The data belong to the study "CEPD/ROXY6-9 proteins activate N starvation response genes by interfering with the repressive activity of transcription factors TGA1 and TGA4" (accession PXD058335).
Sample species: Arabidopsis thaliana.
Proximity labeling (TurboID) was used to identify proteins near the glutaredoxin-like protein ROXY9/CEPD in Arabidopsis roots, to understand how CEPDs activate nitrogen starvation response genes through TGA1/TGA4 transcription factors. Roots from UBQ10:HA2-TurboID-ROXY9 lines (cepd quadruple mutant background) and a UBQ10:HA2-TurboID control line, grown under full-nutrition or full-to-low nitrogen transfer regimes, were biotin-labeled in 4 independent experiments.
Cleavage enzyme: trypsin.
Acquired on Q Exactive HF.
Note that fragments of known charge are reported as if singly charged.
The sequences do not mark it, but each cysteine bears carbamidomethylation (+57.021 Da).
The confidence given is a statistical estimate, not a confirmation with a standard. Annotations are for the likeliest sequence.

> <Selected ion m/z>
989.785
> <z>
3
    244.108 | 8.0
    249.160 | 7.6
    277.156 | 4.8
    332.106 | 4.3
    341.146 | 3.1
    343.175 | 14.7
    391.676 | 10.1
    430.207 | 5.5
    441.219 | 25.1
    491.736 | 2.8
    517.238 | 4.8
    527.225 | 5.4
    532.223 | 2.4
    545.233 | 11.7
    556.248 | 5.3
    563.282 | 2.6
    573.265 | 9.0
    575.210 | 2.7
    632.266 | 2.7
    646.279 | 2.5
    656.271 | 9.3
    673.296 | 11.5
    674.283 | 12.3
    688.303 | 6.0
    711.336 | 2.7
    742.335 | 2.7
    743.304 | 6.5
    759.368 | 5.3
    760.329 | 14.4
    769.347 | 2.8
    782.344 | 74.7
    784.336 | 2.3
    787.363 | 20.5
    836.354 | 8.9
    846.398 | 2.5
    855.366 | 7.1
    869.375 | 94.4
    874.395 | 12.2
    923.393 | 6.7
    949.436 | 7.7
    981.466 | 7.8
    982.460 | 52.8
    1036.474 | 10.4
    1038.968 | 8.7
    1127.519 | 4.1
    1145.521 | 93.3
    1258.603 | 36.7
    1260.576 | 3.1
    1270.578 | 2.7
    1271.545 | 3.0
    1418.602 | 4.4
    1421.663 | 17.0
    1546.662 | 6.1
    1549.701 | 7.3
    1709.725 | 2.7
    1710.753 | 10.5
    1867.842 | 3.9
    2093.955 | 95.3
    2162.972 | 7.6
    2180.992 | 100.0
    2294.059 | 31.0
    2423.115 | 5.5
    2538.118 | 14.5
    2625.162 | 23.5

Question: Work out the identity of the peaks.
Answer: 441.219 -> y3 | 556.248 -> y4 | 782.344 -> y6 | 391.676 -> y6++ | 869.375 -> y7 | 982.460 -> y8 | 491.736 -> y8++ | 1145.521 -> y9 | 573.265 -> y9++ | 1258.603 -> y10 | 1421.663 -> y11 | 711.336 -> y11++ | 1549.701 -> y12 | 1867.842 -> y15 | 2093.955 -> y17 | 2180.992 -> y18 | 2294.059 -> y19 | 2423.115 -> y20 | 2538.118 -> y21 | 2625.162 -> y22 | 343.175 -> b3 | 430.207 -> b4 | 545.233 -> b5 | 674.283 -> b6 | 787.363 -> b7 | 874.395 -> b8 | 1271.545 -> b12 | 1418.602 -> b13 | 1546.662 -> b14 | 1709.725 -> b15 | 1127.519 -> y9-H2O | 1038.968 -> y17-NH3++ | 2162.972 -> y18-H2O | 1260.576 -> y21-H2O++ | 527.225 -> b5-H2O | 656.271 -> b6-H2O | 769.347 -> b7-H2O | 517.238 -> a5 | 646.279 -> a6 | 759.368 -> a7 | 846.398 -> a8 | 244.108 -> int(GW) | 249.160 -> int(YI-CO) | 277.156 -> int(YI) | 332.106 -> int(SDE) | 341.146 -> int(PEN) | 673.296 -> int(PENGFQ)

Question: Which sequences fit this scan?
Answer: VGWSDEISPENGFQYIYLSPEDHER
ID confidence: 99%